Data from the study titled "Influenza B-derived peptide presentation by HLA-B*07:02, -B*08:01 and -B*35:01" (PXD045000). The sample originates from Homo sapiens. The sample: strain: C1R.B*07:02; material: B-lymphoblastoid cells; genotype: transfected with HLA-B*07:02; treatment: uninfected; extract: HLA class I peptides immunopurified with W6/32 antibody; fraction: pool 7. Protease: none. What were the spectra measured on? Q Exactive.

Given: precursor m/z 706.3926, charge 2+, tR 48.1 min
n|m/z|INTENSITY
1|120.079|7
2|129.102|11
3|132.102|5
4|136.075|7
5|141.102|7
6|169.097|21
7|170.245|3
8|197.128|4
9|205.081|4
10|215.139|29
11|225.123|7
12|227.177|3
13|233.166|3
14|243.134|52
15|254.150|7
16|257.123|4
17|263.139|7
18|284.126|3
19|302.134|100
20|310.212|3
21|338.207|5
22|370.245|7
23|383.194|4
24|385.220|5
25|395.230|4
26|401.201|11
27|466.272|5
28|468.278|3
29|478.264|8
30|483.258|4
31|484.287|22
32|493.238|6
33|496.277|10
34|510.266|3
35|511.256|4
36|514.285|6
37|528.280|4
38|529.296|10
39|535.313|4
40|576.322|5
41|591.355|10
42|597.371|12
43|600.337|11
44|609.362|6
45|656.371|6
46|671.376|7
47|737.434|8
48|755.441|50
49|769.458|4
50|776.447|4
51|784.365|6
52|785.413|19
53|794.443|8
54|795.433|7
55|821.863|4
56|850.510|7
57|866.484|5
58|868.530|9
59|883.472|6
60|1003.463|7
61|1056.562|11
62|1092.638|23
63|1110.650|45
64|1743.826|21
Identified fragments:
* 141.102 = internal PA-CO
* 169.097 = internal PA
* 197.128 = internal VP
* 205.081 = y2
* 215.139 = a2
* 225.123 = b2-H2O
* 227.177 = internal LI
* 243.134 = b2
* 257.123 = internal NAA
* 284.126 = y3-H2O
* 302.134 = y3
* 338.207 = b3-H2O
* 370.245 = internal AAKV
* 383.194 = y4-H2O
* 385.220 = internal NAAK
* 395.230 = b4-H2O
* 401.201 = y4
* 496.277 = b5-H2O
* 514.285 = b5
* 529.296 = y5
* 576.322 = y12-H2O^2+
* 600.337 = y6
* 609.362 = b6-H2O
* 671.376 = y7
* 785.413 = y8
* 794.443 = b8-H2O
* 1056.562 = y11
* 1092.638 = b11-H2O
* 1110.650 = b11
Rank 1: ELIGTLNAAKVPAD [confident]
Modifications: none
Calculated mass: 1410.7718 Da
Cleavages seen: 10 of 13
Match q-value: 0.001
Source protein: Triosephosphate isomerase (TPI1, P60174)
Residues: 24-37
Species: Homo sapiens
Observed mass: 1410.771 Da
Order not shown by the fragments: E1-L2, G4-T5, A13-D14